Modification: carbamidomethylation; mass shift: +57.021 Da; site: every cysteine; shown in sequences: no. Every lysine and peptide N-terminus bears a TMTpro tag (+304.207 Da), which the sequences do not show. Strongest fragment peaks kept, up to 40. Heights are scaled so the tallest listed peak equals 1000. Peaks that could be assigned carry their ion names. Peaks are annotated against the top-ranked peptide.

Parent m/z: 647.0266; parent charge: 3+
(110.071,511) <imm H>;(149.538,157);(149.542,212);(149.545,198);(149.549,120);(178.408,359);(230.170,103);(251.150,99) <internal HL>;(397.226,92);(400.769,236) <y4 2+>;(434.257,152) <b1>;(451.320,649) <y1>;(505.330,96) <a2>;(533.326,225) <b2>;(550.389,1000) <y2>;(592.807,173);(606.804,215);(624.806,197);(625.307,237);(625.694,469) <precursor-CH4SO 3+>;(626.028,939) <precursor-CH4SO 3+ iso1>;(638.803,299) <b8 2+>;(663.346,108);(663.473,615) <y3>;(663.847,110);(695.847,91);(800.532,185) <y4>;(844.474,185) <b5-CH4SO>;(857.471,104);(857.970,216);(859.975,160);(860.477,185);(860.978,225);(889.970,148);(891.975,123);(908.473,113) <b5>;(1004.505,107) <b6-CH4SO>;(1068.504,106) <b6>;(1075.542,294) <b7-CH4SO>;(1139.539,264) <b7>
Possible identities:
  EVLM[Oxidation]DCAHLVK: high
Modified residues: oxidation on M4 | Elemental formula: C72[13C]14H145N17[15N]4O24S2 | Explained intensity: 65% | Bonds covered: 8 of 10 | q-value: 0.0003 | Neutral mass: 1938.058 Da | Order not fixed by the main ion series: L3-D5

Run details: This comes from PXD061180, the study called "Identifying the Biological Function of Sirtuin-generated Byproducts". The material is from Homo sapiens. Sample details: strain: HCT116; material: cell lysate; extract: soluble fraction after 48-58 °C heat gradient; multiplexed treatments: water control, O-acetyl-ADP-ribose, ADP-ribose, nicotinamide, NAD, AMP (1 mM each). Digestion: trypsin. Fragmentation was carried out by HCD, with Orbitrap Fusion Lumos as the instrument.